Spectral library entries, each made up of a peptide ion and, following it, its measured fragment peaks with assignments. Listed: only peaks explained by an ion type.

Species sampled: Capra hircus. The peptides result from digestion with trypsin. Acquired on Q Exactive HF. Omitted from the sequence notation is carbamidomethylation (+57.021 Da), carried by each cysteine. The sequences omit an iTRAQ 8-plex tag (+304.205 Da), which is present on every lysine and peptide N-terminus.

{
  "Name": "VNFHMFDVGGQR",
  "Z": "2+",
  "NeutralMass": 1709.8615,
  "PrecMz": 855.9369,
  "mz_array": [516.290, 110.071, 404.277, 175.120, 518.325, 399.178, 665.391, 417.220, 778.383, 376.281, 909.427, 637.396, 400.191, 802.446, 112.087, 269.107, 631.315, 158.093, 598.302, 531.203, 499.258, 285.135, 892.383, 1046.479, 157.097, 416.176, 1307.599, 1193.552, 530.219],
  "intensity_array": [100.0, 75.0, 56.2, 40.3, 39.4, 21.1, 20.5, 17.4, 17.3, 17.1, 17.0, 16.6, 15.9, 12.6, 12.6, 12.6, 12.4, 12.2, 11.8, 11.3, 11.3, 10.9, 10.3, 9.3, 9.0, 8.5, 8.1, 8.0, 7.3],
  "annotation": ["y5", "imm(H)", "b1", "y1", "b2", "internal NFH", "b3", "y4", "y7", "a1", "y8", "a3", "y4-NH3", "b4", "imm(R-NH3)", "internal HM", "y6", "y1-NH3", "b7²⁺", "internal HMFD", "y5-NH3", "internal FH", "y8-NH3", "y9", "internal VG", "internal FHM", "y11", "y10", "internal NFHM"]
}
Estimated confidence: secure, 99%

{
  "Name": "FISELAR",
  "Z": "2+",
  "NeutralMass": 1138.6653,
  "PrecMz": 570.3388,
  "mz_array": [175.119, 452.278, 688.399, 575.314, 781.434, 359.239, 158.092, 229.130, 330.166, 565.364, 424.282, 217.083, 102.055, 342.212, 652.395, 246.157, 634.382, 312.156, 112.087, 488.281, 763.430, 753.443, 894.520, 401.203, 185.128, 557.307, 558.285],
  "intensity_array": [100.0, 60.4, 52.3, 39.1, 31.8, 30.5, 28.6, 27.9, 23.3, 20.1, 16.1, 15.2, 15.1, 14.5, 13.5, 12.9, 12.9, 12.8, 12.5, 9.6, 9.0, 8.8, 8.5, 8.5, 6.0, 5.7, 5.7],
  "annotation": ["y1", "b1", "y6", "y5", "b4", "y3", "y1-NH3", "y2-NH3", "internal ISE", "b2", "a1", "internal SE", "imm(E)", "y3-NH3", "b3", "y2", "b3-H2O", "internal ISE-H2O", "imm(R-NH3)", "y4", "b4-H2O", "a4", "b5", "internal SELA", "internal LA", "y5-H2O", "y5-NH3"]
}
Estimated confidence: secure, 99%

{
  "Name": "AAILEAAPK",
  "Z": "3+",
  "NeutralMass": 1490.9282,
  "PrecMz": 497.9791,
  "mz_array": [560.365, 447.282, 451.313, 102.055, 548.365, 274.686, 376.244, 305.208, 673.452, 802.489, 532.372, 419.285],
  "intensity_array": [100.0, 96.2, 90.0, 46.2, 44.8, 42.0, 39.9, 31.3, 29.7, 17.3, 12.7, 11.0],
  "annotation": ["b3", "b2", "y1", "imm(E)", "y2", "y2²⁺", "b1", "whole tag", "b4", "b5", "a3", "a2"]
}
Estimated confidence: secure, 99%

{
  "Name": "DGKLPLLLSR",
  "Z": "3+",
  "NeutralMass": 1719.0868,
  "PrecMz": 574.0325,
  "mz_array": [698.455, 455.280, 420.236, 175.119, 511.822, 305.209, 324.227, 616.891, 811.544, 488.322, 158.092, 650.930, 477.258, 262.151, 245.126],
  "intensity_array": [100.0, 78.5, 71.2, 70.8, 53.8, 44.7, 29.9, 28.8, 27.0, 24.9, 24.0, 23.4, 22.0, 18.6, 15.4],
  "annotation": ["y6", "b3²⁺", "b1", "y1", "b4²⁺", "whole tag", "internal LPL", "b6²⁺", "y7", "y4", "y1-NH3", "y9²⁺", "b2", "y2", "y2-NH3"]
}
Estimated confidence: secure, 99%

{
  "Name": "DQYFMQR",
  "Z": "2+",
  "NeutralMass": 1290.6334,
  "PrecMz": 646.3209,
  "mz_array": [420.235, 175.119, 872.405, 548.293, 711.354, 136.076, 858.435, 683.362, 286.151, 744.349, 101.071, 104.053, 112.087, 260.107, 581.289, 158.093, 855.375, 417.192, 830.428, 303.178, 434.217, 292.130, 520.299],
  "intensity_array": [100.0, 99.1, 92.5, 68.3, 49.7, 45.7, 41.5, 39.5, 39.2, 27.7, 25.5, 24.7, 23.8, 20.8, 20.7, 19.6, 19.5, 18.0, 15.7, 14.0, 13.1, 10.0, 9.9],
  "annotation": ["b1", "y1", "y6", "b2", "b3", "imm(Y)", "b4", "a3", "y2-NH3", "y5", "imm(Q)", "imm(M)", "imm(R-NH3)", "internal MQ", "y4", "y1-NH3", "y6-NH3", "y3-NH3", "a4", "y2", "y3", "internal QY", "a2"]
}
Estimated confidence: secure, 99%

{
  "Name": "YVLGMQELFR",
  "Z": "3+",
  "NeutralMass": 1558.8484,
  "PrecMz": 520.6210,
  "mz_array": [468.272, 567.341, 136.076, 564.317, 104.053, 880.437, 175.120, 440.280, 435.271, 322.185, 692.374, 258.109],
  "intensity_array": [100.0, 48.1, 29.3, 29.1, 26.6, 26.4, 23.0, 22.0, 14.8, 13.0, 11.7, 9.0],
  "annotation": ["b1", "b2", "imm(Y)", "y4", "imm(M)", "y7", "y1", "a1", "y3", "y2", "y5", "internal QE"]
}
Estimated confidence: secure, 99%